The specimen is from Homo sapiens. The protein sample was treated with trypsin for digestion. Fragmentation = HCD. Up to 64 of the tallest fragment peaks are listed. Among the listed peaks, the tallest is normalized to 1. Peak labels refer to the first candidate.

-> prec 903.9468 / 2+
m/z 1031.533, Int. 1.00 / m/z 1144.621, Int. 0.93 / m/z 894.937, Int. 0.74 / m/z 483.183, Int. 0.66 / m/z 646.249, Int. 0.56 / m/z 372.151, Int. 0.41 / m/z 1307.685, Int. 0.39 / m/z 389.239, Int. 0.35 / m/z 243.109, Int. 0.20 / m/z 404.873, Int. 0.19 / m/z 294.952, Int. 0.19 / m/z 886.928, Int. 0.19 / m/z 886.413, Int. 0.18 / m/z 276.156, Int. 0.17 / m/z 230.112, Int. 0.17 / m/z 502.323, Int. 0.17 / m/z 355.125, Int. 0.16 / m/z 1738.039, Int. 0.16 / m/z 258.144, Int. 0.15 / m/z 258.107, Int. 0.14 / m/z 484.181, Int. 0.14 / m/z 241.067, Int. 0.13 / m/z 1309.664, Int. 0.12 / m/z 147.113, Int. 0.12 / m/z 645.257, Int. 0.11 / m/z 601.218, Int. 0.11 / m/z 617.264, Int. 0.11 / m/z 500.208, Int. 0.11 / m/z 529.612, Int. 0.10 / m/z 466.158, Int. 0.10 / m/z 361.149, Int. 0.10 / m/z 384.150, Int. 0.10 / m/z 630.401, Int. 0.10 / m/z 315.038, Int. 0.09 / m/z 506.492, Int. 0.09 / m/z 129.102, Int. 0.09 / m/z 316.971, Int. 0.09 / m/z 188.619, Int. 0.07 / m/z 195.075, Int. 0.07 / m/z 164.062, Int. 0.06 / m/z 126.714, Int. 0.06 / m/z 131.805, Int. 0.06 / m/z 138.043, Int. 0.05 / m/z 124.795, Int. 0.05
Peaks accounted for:
129.10 → y1-H2O
147.11 → y1
230.11 → a2
243.11 → int(NQ)
258.11 → b2
258.14 → y2-H2O
276.16 → y2
355.13 → b3-NH3
372.15 → b3
389.24 → y3
483.18 → b4-NH3
500.21 → b4
502.32 → y4
645.26 → b5-H2O
646.25 → b5-NH3
894.94 → prec-H2O++
1031.53 → y9
1144.62 → y10
1307.69 → y11
Assignment: QENQYLEGNTQLLEK
Match confidence: confident
Monoisotopic mass: 1805.8796 Da
Intensity explained: 71%
Protein: Ninein (NIN, Q8N4C6)
Species: Homo sapiens
Neutral mass: 1805.879 Da